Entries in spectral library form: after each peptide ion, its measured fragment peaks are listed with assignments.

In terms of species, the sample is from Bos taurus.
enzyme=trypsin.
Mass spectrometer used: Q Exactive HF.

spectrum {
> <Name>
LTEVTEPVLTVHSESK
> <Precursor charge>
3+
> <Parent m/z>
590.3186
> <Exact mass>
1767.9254
{121.771, 129}
{129.102, 702} (y1-H2O)
{130.086, 309} (y1-NH3)
{136.075, 605}
{142.122, 306}
{147.113, 358} (y1)
{169.133, 394}
{175.119, 307}
{183.112, 175} (internal VT-H2O)
{186.236, 164}
{187.071, 146}
{187.144, 587} (a2)
{197.128, 609} (b2-H2O)
{201.123, 384} (internal VT)
{203.102, 280} (internal TE-CO)
{211.108, 193}
{212.969, 419}
{213.087, 194} (internal TE-H2O)
{215.139, 567} (b2)
{226.080, 170}
{231.097, 442} (internal TE)
{234.143, 275} (y2)
{235.144, 323}
{242.185, 149}
{265.118, 151}
{292.382, 136}
{293.113, 318}
{296.668, 164}
{298.453, 136}
{298.695, 152}
{312.153, 181}
{319.158, 162}
{326.170, 339} (b3-H2O)
{378.266, 159}
{404.224, 239}
{422.154, 199}
{450.218, 196} (y4)
{536.277, 169}
{539.795, 196} (y10-H2O++)
{548.806, 729} (y10++)
{569.621, 164}
{581.298, 177}
{587.278, 405} (y5)
{604.317, 207} (y11-H2O++)
{645.366, 167}
{706.384, 250}
{787.390, 408} (y7)
{805.369, 269}
{861.379, 180}
{887.493, 228}
{900.475, 455} (y8)
{918.448, 507}
{1096.592, 1000} (y10)
}
How sure: almost certain